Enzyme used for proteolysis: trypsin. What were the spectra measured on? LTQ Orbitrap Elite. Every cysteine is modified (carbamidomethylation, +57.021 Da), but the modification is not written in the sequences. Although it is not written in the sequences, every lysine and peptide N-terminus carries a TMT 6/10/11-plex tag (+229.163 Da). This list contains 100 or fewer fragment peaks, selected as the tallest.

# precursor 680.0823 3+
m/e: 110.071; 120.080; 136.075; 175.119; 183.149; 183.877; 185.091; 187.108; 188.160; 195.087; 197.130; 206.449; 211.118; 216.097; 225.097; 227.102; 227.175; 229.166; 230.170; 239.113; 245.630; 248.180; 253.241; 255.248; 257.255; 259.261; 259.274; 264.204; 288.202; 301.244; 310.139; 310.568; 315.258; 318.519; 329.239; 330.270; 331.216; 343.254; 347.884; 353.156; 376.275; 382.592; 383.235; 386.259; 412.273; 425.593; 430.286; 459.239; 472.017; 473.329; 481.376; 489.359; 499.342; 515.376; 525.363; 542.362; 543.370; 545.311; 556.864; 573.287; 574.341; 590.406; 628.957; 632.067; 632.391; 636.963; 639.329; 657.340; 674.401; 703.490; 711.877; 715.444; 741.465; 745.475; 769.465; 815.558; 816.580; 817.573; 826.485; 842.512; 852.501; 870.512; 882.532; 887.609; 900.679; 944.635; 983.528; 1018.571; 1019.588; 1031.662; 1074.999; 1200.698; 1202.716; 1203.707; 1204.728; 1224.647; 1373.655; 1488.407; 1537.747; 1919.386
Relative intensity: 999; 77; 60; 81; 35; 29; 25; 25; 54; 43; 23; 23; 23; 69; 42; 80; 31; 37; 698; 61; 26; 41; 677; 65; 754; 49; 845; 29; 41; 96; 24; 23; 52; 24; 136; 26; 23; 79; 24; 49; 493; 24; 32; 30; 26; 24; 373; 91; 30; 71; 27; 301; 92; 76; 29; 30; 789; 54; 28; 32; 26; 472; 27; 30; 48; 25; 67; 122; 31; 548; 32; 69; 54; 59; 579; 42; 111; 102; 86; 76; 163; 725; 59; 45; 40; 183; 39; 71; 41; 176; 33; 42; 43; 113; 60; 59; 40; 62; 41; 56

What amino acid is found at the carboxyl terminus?
Lysine, K.

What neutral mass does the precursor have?
Computed: 2037.225 Da. Method: (m/z − 1.00728) × 3.

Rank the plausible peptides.
VTIPETHSGAILTIK, firm, 99%

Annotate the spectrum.
- 110.071: imm(H)
- 211.118: int TH-CO
- 216.097: int SGA
- 225.097: int HS
- 227.102: int PE
- 227.175: int IL
- 230.170: cleaved tag
- 239.113: int TH
- 301.244: a1
- 329.239: b1
- 353.156: int HSGA
- 376.275: y1
- 412.273: b2-H2O
- 430.286: b2
- 489.359: y2
- 515.376: a3
- 525.363: b3-H2O
- 543.370: b3
- 590.406: y3
- 674.401: p-NH3+++
- 703.490: y4
- 741.465: a5
- 769.465: b5
- 816.580: y5
- 842.512: a6
- 852.501: b6-H2O
- 870.512: b6
- 887.609: y6
- 944.635: y7
- 1031.662: y8